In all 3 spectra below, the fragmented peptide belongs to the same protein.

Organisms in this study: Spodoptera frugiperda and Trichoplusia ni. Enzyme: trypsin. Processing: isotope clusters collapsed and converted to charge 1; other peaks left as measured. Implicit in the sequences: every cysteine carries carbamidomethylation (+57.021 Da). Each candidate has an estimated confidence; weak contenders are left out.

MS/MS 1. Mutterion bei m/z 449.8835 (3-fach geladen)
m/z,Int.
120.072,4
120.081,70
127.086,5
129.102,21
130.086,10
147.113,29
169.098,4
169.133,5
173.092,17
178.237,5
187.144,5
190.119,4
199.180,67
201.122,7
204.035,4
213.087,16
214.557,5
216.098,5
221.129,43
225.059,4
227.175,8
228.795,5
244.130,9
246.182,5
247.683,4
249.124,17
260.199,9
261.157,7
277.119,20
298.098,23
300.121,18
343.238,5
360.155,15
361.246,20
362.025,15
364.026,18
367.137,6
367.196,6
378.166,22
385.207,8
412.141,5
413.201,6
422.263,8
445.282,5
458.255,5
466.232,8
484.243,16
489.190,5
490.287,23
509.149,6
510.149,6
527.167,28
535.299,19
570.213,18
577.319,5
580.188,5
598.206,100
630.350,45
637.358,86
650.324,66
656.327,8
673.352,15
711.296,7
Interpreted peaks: 147.113 = y1 +K | 260.199 = y2 +L | 361.246 = y3 +T | 490.287 = y4 +E | 637.358 = y5 +F | 298.098 = b2 +CH | 412.141 = b4 +GG | 527.167 = b5 +D | 598.206 = b6 +A | 711.296 = b7 +L | 129.102 = y1-H2O | 130.086 = y1-NH3 | 343.238 = y3-H2O | 570.213 = a6 | 360.155 = FET-H2O internal | 367.137 = HGGD internal | 378.166 = FET internal | 120.081 = immonium F
Ranked matches:
#1 CHGGDALFETLK (firm, 99%)

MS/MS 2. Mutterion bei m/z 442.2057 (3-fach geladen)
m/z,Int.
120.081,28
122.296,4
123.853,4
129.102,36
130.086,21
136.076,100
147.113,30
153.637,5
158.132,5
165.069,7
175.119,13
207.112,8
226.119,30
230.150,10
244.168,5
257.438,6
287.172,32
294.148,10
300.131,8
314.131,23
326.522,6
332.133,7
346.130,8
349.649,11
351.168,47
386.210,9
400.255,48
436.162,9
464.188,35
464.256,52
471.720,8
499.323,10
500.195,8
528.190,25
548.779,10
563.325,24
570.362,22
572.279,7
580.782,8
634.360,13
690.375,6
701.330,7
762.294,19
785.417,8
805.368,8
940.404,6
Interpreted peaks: 147.113 = y1 +K | 294.148 = y2 +M[+15.9949] | 351.168 = y3 +G | 464.256 = y4 +L | 563.325 = y5 +V | 634.360 = y6 +A | 528.190 = b4 | 346.130 = b5^2+ +Y | 762.294 = b6 +A | 129.102 = y1-H2O | 130.086 = y1-NH3 | 230.150 = y2-CH4SO | 287.172 = y3-CH4SO | 400.255 = y4-CH4SO | 499.323 = y5-CH4SO | 570.362 = y6-CH4SO | 580.782 = y10-NH3^2+ | 464.188 = b4-CH4SO | 500.195 = a4 | 136.076 = immonium Y
Ranked matches:
#1 M[+15.9949]QDHYAVLGM[+15.9949]K (firm, 99%)

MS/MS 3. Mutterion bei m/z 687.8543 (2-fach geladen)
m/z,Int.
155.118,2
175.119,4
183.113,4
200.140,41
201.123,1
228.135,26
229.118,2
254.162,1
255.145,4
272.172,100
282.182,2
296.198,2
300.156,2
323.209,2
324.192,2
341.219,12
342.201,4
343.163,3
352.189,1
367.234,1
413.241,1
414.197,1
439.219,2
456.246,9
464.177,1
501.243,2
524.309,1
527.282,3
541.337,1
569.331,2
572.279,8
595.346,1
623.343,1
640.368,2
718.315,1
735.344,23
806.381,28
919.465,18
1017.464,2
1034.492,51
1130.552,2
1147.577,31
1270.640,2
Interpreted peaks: 175.119 = y1 +R | 272.172 = y2 +P | 501.243 = y4 +ND | 572.279 = y5 +A | 735.344 = y6 +Y | 806.381 = y7 +A | 919.465 = y8 +L | 1034.492 = y9 +D | 1147.577 = y10 +I | 228.135 = b2 +NL | 341.219 = b3 +I | 456.246 = b4 +D | 569.331 = b5 +L | 640.368 = b6 +A | 254.162 = y2-H2O | 255.145 = y2-NH3 | 718.315 = y6-NH3 | 1017.464 = y9-NH3 | 1130.552 = y10-NH3 | 323.209 = b3-H2O | 324.192 = b3-NH3 | 439.219 = b4-NH3 | 623.343 = b6-NH3 | 200.140 = a2 | 541.337 = a5 | 201.123 = ID-CO internal | 229.118 = ID internal | 300.156 = DLA internal | 342.201 = LID internal | 413.241 = IDLA internal | 464.177 = YAND internal
Ranked matches:
#1 NLIDLAYANDPR (firm, 99%)

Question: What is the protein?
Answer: DnaJ homolog subfamily C member 2 (LOC113502036, A0A7E5WEU6, Trichoplusia ni).

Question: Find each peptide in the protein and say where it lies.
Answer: CHGGDALFETLK (39-50), MQDHYAVLGMK (77-87), NLIDLAYANDPR (259-270).

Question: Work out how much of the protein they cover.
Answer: 35 of 619 residues (6%).